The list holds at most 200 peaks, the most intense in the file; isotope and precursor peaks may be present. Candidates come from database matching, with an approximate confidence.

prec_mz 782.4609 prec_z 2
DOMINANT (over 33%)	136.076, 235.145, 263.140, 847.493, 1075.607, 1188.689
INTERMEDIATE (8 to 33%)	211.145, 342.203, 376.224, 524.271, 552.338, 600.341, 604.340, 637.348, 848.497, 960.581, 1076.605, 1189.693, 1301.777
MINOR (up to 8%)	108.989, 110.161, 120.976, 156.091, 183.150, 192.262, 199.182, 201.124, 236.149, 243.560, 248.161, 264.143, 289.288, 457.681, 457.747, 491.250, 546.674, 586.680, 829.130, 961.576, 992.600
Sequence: YVILDIPLLFETK (confidence 0.99)
Mods: none; Elemental formula: C77H122N14O20; Calculated monoisotopic mass: 1562.8960 Da; Mass error: +7.2 ppm; Matched intensity: 88%; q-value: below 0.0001; From protein: Dephospho-CoA kinase domain-containing protein (Dcakd, Q8BHC4); Location: 109-121; Organism: Mus musculus; Precursor neutral mass: 1562.907 Da; Stretches of unproven order: Y1-V2, P7-L9, F10-E11, T12-K13
Matched peaks: 136.076 -> immonium Y | 183.150 -> IP-CO internal | 211.145 -> IP internal | 235.145 -> a2 | 236.149 -> a2 M+1 | 248.161 -> y2 | 263.140 -> b2 | 264.143 -> b2 M+1 | 342.203 -> ILD internal | 376.224 -> b3 | 491.250 -> LFET internal | 524.271 -> y4 | 600.341 -> PLLFE internal | 604.340 -> b5 | 847.493 -> y7 | 848.497 -> y7 M+1 | 960.581 -> y8 | 961.576 -> y8 M+1 | 1075.607 -> y9 | 1076.605 -> y9 M+1 | 1188.689 -> y10 | 1189.693 -> y10 M+1 | 1301.777 -> y11

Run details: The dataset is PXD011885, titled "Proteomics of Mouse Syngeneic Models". Sample origin: Mus musculus. Recorded for this sample: strain: EL4; tumor type: T cell lymphoma; extract: membrane-enriched fraction. Proteolytic enzyme: trypsin. MS2 spectra: HCD, acquired on Q Exactive.